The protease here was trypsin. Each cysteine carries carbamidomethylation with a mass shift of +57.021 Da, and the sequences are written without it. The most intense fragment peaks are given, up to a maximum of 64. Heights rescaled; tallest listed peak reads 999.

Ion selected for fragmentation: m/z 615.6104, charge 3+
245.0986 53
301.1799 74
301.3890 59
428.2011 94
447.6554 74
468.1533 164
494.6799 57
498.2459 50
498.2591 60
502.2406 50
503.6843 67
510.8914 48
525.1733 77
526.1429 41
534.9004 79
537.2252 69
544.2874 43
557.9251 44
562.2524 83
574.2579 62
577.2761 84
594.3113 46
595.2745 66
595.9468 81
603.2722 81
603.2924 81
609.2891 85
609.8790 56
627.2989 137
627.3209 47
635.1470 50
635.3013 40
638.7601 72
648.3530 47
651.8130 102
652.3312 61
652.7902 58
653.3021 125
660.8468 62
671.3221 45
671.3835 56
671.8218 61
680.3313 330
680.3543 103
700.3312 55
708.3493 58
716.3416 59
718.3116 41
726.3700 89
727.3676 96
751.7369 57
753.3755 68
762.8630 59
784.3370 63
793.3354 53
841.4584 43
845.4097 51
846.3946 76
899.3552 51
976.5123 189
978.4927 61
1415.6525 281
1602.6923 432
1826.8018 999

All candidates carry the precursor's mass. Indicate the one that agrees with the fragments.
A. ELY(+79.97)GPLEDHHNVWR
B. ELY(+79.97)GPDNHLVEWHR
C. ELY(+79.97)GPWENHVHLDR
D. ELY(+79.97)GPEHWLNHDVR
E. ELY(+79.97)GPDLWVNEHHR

Select B (ELY(+79.97)GPDNHLVEWHR).

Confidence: 0.99
What each peak is: y3 (498.26), y4 (627.30), y5 (726.37), y7 (976.51), y9²⁺ (603.29), y10²⁺ (651.81), y11²⁺ (680.33), y12 (1602.69), y12³⁺ (534.90), b8²⁺ (503.68), y4-H2O (609.29), y5-H2O (708.35), y11-H2O²⁺ (671.32), y11-NH3²⁺ (671.82), y12-NH3²⁺ (793.34), b3-H2O (468.15), b4-H2O (525.17), b8-H2O²⁺ (494.68), PDNHL internal (577.28)